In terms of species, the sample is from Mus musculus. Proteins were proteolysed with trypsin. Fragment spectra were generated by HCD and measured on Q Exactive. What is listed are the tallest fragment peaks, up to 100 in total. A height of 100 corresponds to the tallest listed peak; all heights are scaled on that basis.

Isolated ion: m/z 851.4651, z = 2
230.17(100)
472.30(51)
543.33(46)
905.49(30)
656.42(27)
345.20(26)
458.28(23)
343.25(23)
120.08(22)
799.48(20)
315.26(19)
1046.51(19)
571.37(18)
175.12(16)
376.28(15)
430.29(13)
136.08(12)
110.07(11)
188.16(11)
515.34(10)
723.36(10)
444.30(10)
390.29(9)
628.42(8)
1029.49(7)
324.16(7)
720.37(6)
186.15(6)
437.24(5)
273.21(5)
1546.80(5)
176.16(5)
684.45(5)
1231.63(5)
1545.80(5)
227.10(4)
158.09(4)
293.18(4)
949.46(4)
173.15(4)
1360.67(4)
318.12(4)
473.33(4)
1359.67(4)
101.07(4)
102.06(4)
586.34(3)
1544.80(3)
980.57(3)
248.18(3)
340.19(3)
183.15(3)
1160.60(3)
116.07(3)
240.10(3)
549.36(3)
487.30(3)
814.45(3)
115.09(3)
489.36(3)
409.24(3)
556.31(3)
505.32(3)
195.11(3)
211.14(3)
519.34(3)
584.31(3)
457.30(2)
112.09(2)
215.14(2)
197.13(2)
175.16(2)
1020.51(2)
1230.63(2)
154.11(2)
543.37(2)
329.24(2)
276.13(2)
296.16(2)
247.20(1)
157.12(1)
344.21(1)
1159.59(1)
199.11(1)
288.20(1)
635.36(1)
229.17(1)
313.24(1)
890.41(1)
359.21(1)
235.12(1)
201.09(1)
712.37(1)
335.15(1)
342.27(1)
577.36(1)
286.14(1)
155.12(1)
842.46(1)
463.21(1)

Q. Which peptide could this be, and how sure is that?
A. [TMT6plex]-IEALPPELFQC[Carbamidomethyl]R
Match probability: 0.99

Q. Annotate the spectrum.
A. immonium Q at 101.07 | immonium E at 102.06 | immonium R-NH3 at 112.09 | immonium F at 120.08 | y1-NH3+ at 158.09 | y1+ at 175.12 | tag ion at 230.17 | a1+ at 315.26 | y2-NH3+ at 318.12 | internal PPE at 324.16 | y2+ at 335.15 | internal PEL at 340.19 | b1+ at 343.25 | internal LPPE at 437.24 | a2+ at 444.30 | y3+ at 463.21 | b2+ at 472.30 | a3+ at 515.34 | b3+ at 543.33 | internal PPELF at 584.31 | a4+ at 628.42 | b4+ at 656.42 | internal PPELFQ at 712.37 | y5+ at 723.36 | p-H2O++ at 842.46 | y7+ at 949.46 | y8-NH3+ at 1029.49 | y8+ at 1046.51 | y9+ at 1159.59 | y10+ at 1230.63 | y11+ at 1359.67 | y11+ isotope at 1360.67

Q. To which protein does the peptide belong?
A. Volume-regulated anion channel subunit LRRC8A (Lrrc8a, Q80WG5), residues 720 to 731.

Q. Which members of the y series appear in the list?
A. y1, y2, y3, y5, y7, y8, y9, y10 and y11.

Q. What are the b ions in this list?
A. b1, b2, b3 and b4.